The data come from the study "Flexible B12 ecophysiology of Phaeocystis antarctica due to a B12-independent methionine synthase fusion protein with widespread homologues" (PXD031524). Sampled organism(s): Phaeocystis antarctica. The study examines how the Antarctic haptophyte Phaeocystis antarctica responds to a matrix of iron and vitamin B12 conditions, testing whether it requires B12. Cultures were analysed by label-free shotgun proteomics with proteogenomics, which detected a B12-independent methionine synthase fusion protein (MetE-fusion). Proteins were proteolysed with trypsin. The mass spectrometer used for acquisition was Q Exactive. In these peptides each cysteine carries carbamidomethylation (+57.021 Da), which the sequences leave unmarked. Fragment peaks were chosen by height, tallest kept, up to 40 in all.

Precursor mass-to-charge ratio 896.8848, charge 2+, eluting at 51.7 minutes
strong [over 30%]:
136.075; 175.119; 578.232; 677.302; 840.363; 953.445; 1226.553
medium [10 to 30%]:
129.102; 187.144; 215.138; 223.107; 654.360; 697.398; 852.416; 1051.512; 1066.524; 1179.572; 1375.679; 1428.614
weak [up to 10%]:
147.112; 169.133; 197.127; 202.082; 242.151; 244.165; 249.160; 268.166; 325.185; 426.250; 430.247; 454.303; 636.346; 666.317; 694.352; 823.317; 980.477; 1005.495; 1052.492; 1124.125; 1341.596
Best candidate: YSNSDCIIYVGCGER - 0.99
PTMs: only the fixed ones | Elemental formula: C74H113N21O27S2 | Calculated mass: 1791.7556 Da | Precursor error: -0.3 ppm | Explained intensity: 61% | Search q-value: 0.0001 | Precursor neutral mass: 1791.755 Da | Residues the ladder does not order: Y1-N3, G11-E14
Assigned peaks: y1 (175.119); y5 (578.232); y6 (677.302); y7 (840.363); y8 (953.445); y9 (1066.524); y10 (1226.553); y11 (1341.596); y12 (1428.614); a2 (223.107); internal SN (202.082); imm Y (136.075)